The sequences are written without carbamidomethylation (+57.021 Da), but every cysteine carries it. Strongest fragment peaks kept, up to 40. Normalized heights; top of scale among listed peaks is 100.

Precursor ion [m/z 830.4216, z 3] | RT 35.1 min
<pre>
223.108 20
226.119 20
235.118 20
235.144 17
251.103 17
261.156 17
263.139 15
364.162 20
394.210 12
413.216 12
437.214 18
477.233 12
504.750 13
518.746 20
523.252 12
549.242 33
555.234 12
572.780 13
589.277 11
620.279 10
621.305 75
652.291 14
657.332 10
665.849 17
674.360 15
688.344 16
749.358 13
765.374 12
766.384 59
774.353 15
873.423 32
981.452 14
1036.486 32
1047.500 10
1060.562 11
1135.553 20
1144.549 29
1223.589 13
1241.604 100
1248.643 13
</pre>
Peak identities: 1241.604 [y11]; 621.305 [y11++]; 549.242 [b5]; 1036.486 [b9]; 873.423 [b8]; 1144.549 [y10]; 1135.553 [b10]; 226.119 [internal QP]; 518.746 [b9++]; 235.118 [internal PH]; 364.162 [internal PHE]; 437.214 [b8++]; 261.156 [y2]; 235.144 [internal VY-CO]; 688.344 [internal PHEPQV]; 774.353 [b7]; 263.139 [internal VY]; 652.291 [internal PPAQEE]; 1223.589 [y11-H2O]; 572.780 [y10++]; 1248.643 [b11]; 394.210 [internal PPAQ]; 523.252 [internal PPAQE]; 477.233 [y4]; 589.277 [internal PHEPQ]; 1047.500 [y9]
Proposed peptide: GQPHEPQVYVLPPAQEELSENK - probable, 90%
Formula: C110H169N29O37 | Precursor error: +7.8 ppm | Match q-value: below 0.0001 | Observed mass: 2488.243 Da | Order taken from the database: G1-E5, P6-Q7, A14-L18, S19-E20, N21-K22

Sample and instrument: Organism(s): Felis catus. Experimental condition: material: brain tissue; health: healthy. Peptides were generated by digestion with trypsin. Tandem mass spectra were obtained on Q Exactive HF by means of HCD fragmentation.